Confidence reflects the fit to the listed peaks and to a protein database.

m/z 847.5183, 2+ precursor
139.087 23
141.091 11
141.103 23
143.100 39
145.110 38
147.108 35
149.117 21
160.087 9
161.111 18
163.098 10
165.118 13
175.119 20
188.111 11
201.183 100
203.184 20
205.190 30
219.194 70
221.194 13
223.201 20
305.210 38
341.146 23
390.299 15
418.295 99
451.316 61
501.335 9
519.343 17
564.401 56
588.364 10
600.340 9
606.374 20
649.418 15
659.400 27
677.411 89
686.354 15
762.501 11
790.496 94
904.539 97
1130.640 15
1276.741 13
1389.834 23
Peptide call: (itraq8)-LTSAIPGADIK(itraq8) 99%
Chemical formula: C62[13C]14H132N18[15N]2O22 | Precursor error: -0.9 ppm | Intensity explained: 55% | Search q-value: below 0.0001 | Observed mass: 1693.022 Da | Order not fixed by the main ion series: P6-D9
Identified fragments: 451.316 [y(1) +K(itraq8)], 564.401 [y(2) +I], 904.539 [y(6)], 1276.741 [y(10)], 418.295 [b(1) +(itraq8)-L], 519.343 [b(2) +T], 606.374 [b(3) +S], 677.411 [b(4) +A], 790.496 [b(5) +I], 1130.640 [b(9)], 501.335 [b(2)-H2O], 588.364 [b(3)-H2O], 659.400 [b(4)-H2O], 390.299 [a(1)], 649.418 [a(4)], 762.501 [a(5)], 341.146 [internal PGAD], 305.210 [cleaved tag]

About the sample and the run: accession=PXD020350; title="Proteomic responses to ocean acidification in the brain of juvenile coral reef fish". The sample originates from Acanthochromis polyacanthus. Digestion protease: trypsin. Spectrometer: Q Exactive HF.